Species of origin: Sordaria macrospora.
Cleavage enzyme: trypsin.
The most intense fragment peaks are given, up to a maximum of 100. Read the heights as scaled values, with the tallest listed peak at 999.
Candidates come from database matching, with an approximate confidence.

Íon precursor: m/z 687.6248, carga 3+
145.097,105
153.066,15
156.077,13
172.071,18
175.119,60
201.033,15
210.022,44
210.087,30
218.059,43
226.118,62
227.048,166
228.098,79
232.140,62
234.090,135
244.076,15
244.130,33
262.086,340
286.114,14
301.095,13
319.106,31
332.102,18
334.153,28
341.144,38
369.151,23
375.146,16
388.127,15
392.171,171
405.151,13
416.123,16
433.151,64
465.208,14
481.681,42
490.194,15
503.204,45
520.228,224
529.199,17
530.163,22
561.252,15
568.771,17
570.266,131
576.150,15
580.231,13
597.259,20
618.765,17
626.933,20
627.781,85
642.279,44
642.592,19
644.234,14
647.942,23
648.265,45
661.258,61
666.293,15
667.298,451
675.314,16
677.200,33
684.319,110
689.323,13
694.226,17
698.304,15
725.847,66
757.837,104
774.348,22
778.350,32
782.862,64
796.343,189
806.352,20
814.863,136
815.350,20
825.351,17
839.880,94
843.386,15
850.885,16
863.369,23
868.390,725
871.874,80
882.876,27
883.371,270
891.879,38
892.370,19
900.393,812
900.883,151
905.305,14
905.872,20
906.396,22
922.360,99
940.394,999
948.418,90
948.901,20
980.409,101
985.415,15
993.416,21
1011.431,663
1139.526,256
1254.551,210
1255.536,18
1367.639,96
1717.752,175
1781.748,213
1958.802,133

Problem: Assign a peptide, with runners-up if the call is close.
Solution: TC[Carbamidomethyl]GNNM[Oxidation]LDKAGSEFQC[Carbamidomethyl]GR (99%)

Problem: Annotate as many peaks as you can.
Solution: {"y8": 940.394, "y16++": 900.393, "y16-CH4SO++": 868.390, "y9": 1011.431, "y5": 667.298, "b2": 262.086, "y7": 883.371, "y10": 1139.526, "y4": 520.228, "y11": 1254.551, "y6": 796.343, "y3": 392.171, "y14++": 814.863, "a2": 234.090, "y10++": 570.266, "y12++": 684.319, "y13++": 757.837, "y17++": 980.409, "y12": 1367.639, "y15-CH4SO++": 839.880, "y11++": 627.781, "y15++": 871.874, "b4": 433.151, "y14-CH4SO++": 782.862, "y2": 232.140, "y1": 175.119, "y4-NH3": 503.204, "int(C[Carbamidomethyl]G)": 218.059, "y16-NH3++": 891.879, "int(DK)": 244.130, "b6-NH3": 677.200, "b3": 319.106, "y5++": 334.153, "y15-NH3++": 863.369, "b5-NH3": 530.163, "y9-H2O": 993.416, "y14-NH3++": 806.352, "int(C[Carbamidomethyl]GN)": 332.102, "int(GN)": 172.071, "b6": 694.226, "y12-H2O++": 675.314, "y3-NH3": 375.146, "b4-NH3": 416.123, "b2-H2O": 244.076, "prec-CH4SO+++": 666.293, "int(NM[Oxidation]LD)": 490.194, "int(GNN)": 286.114, "b8-NH3": 905.305, "b3-H2O": 301.095}

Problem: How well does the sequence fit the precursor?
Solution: The expected m/z is 687.6243, making the error +0.8 ppm.

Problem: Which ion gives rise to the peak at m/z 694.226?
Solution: m/z 694.226 is labelled b6, which refers to the first 6 residues (TCGNNM), charge 1+.

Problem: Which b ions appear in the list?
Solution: b2, b3, b4 and b6.

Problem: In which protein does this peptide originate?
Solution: CFEM domain-containing protein (SMACR_07261, A0A8S8ZM81), residues 30 to 47.